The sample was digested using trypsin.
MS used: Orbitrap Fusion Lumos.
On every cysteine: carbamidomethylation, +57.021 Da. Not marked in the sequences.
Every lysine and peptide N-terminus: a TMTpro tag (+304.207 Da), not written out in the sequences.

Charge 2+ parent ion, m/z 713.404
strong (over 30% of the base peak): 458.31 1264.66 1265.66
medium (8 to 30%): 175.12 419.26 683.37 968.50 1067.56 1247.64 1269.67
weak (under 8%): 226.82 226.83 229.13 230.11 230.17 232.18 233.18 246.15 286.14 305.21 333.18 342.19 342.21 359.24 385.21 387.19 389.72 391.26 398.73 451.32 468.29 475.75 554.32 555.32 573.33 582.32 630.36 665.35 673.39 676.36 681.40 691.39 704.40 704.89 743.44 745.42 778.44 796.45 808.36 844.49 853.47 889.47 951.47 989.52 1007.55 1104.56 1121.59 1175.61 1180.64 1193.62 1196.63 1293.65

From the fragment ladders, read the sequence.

The uncharged mass of the precursor at m/z 713.404 (2+) is 1424.793 Da.

y ions read from the C-terminal end; the starting point is water plus a proton (19.018):
y1 175.12: +156.10 = R
y2 246.15: +71.03 = A
y3 359.24: +113.09 = L/I
y4 458.31: +99.07 = V
y5 573.33: +115.02 = D
y6 630.36: +57.03 = G
y7 743.44: +113.08 = L/I
y8 844.49: +101.05 = T
y9 1007.55: +163.06 = Y
Intact peptide (MH+) less the final y ion: 418.25 = N with the terminal +304.21

b series, reading in from the N-terminus, initial value a proton (1.007):
b1 419.26: +418.25 = N with the terminal +304.21
b2 582.32: +163.06 = Y
b3 683.37: +101.05 = T
b4 796.45: +113.08 = L/I
b5 853.47: +57.02 = G
b6 968.50: +115.03 = D
b7 1067.56: +99.06 = V
b8 1180.64: +113.08 = L/I
Subtract the last b ion from the whole peptide (MH+, less water): 227.15 = possibly A + R (order not shown)

The peptide NYTIGDVIAR is the match, with a theoretical mass of 1424.795 Da. Telling L from I takes more than these masses.

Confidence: 99%
Ions assigned: 175.12: y1, 229.13: y2-17, 246.15: y2, 286.14: internal IGD, 305.21: cleaved tag, 342.21: y3-17, 359.24: y3, 385.21: internal IGDV, 387.19: internal TIGD, 391.26: a1, 419.26: b1, 458.31: y4, 554.32: a2, 555.32: y5-18, 573.33: y5, 582.32: b2, 630.36: y6, 665.35: b3-18, 683.37: b3, 704.40: p-18^2, 704.89: p-17^2, 743.44: y7, 778.44: b4-18, 796.45: b4, 844.49: y8, 853.47: b5, 951.47: b6-17, 968.50: b6, 1007.55: y9, 1067.56: b7, 1180.64: b8